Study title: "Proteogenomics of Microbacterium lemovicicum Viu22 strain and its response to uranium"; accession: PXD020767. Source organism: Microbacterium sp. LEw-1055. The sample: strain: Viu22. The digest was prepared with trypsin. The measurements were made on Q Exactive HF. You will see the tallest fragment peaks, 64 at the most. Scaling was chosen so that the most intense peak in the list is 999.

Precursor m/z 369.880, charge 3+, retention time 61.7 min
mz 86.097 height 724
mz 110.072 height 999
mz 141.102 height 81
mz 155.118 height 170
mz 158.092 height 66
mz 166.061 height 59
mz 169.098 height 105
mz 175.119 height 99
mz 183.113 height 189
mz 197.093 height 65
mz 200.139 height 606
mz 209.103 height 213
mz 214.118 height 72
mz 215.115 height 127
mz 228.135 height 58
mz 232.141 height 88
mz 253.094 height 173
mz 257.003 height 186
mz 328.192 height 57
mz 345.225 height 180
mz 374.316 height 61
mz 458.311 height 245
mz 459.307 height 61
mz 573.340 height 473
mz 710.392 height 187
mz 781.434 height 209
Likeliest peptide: VNIAHDLLGR
Reliability: firm
Chemical formula: C48H82N16O14; Monoisotopic mass: 1106.6196 Da; Explained intensity: 83%; Neutral mass: 1106.618 Da
Fragment assignments: y1 175.12; y2 232.14; y3 345.23; y4 458.31; y5 573.34; y6 710.39; y7 781.43; b2 214.12; y1-NH3 158.09; y2-NH3 215.12; b2-NH3 197.09; NI-CO internal 200.14; AH internal 209.10; NI internal 228.14; HD internal 253.09; imm L/I 86.10; imm H 110.07